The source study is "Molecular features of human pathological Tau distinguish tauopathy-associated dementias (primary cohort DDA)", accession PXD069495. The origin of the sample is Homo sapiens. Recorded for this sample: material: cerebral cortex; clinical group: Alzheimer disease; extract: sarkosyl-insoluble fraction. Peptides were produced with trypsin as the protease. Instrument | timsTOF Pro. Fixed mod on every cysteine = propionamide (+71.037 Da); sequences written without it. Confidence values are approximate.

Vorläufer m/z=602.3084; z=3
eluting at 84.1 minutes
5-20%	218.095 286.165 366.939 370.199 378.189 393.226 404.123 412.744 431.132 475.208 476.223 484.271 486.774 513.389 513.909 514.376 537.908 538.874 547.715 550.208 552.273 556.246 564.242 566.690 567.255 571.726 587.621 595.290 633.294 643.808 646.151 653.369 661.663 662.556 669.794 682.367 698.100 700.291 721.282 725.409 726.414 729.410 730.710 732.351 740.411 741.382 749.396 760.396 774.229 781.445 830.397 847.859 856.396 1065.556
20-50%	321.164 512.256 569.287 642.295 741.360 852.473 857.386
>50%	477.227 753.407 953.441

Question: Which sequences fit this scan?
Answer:
#1 GFGHIGIAVPDVYSACK, 0.99

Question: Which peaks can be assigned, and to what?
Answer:
ion	m/z
y2	321.164
y5	642.295
y6	741.360
y7	856.396
y8	953.441
y8(2+)	477.227
b5	512.256
b6	569.287
b7	682.367
b8	753.407
b9	852.473
a5	484.271
a8	725.409
internal-PDVYSA	633.294

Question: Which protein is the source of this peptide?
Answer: Lactoylglutathione lyase (GLO1, Q04760), residues 124 to 140.

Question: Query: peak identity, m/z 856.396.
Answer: The peak at m/z 856.396 is the ion y7, which here means the last 7 residues (DVYSACK), charge 1+.

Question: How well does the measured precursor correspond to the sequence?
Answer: m/z calculated: 602.3065. Resulting error: +3.1 ppm.